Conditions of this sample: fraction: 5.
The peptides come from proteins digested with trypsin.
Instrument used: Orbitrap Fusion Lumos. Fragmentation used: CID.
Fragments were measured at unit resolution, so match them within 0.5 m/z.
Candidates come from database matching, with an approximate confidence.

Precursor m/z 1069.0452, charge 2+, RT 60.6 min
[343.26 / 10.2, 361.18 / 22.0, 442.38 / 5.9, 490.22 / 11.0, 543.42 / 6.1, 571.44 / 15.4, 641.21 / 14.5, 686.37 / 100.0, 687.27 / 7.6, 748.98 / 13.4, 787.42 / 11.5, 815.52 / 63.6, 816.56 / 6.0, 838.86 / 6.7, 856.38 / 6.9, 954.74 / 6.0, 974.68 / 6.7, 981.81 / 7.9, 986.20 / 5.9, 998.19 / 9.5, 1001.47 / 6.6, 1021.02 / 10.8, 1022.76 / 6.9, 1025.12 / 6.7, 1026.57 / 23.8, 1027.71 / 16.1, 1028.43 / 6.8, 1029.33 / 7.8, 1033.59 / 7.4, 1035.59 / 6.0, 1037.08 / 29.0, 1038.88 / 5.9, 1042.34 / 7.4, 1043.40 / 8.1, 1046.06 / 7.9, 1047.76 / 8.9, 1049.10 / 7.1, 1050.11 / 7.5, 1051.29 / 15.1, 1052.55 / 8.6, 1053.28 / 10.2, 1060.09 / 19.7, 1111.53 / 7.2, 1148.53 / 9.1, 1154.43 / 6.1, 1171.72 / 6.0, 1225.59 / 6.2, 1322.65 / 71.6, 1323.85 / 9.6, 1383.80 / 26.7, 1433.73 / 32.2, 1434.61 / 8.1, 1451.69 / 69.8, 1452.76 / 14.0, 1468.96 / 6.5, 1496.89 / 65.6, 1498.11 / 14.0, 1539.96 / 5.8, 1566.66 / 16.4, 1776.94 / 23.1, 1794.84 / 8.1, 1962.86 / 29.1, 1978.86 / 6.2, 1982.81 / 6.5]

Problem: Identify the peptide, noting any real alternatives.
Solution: [+229.1629]-IVEDEPNK[+229.1629]IC[+47.9847]EADR 90%

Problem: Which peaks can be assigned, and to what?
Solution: 343.26 -> b1, 361.18 -> y3, 442.38 -> b2, 490.22 -> y4, 543.42 -> a3, 571.44 -> b3, 641.21 -> y5, 686.37 -> b4, 687.27 -> b4 iso1, 748.98 -> b9(2+), 787.42 -> a5, 815.52 -> b5, 816.56 -> b5 iso1, 1026.57 -> b7, 1027.71 -> b7 iso1, 1060.09 -> precursor-H2O(2+), 1111.53 -> y7, 1225.59 -> y8, 1322.65 -> y9, 1383.80 -> b8, 1433.73 -> y10-H2O, 1434.61 -> y10-H2O iso1, 1451.69 -> y10, 1452.76 -> y10 iso1, 1468.96 -> a9, 1496.89 -> b9, 1566.66 -> y11, 1776.94 -> b11, 1794.84 -> y13, 1962.86 -> b13